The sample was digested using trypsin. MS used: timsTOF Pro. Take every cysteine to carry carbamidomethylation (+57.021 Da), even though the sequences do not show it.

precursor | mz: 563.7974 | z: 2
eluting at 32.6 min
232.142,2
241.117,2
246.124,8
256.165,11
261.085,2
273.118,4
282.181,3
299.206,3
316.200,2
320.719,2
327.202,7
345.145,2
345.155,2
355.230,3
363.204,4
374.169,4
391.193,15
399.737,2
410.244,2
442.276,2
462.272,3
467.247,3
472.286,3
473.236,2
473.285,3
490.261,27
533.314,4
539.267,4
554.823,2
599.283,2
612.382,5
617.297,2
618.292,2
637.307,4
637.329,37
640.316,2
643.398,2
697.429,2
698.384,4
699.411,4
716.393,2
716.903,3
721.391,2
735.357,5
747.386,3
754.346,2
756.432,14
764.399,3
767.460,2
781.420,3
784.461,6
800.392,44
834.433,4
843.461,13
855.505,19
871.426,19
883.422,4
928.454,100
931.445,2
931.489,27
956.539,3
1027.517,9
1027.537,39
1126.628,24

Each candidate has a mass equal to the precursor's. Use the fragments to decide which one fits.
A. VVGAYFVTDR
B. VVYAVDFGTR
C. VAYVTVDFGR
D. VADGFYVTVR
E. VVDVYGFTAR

Choice A, VVGAYFVTDR. Count of matched b and y ions: 9 for A, 2 for B, 2 for C, 1 for D and 2 for E.

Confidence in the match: very strong, 99%
Ions assigned:
- 391.19: y3
- 800.39: y6
- 871.43: y7
- 928.45: y8
- 1027.52: y9
- 256.17: b3
- 327.20: b4
- 490.26: b5
- 637.33: b6
- 273.12: y2-NH3
- 374.17: y3-NH3
- 473.24: y4-NH3
- 299.21: a4
- 462.27: a5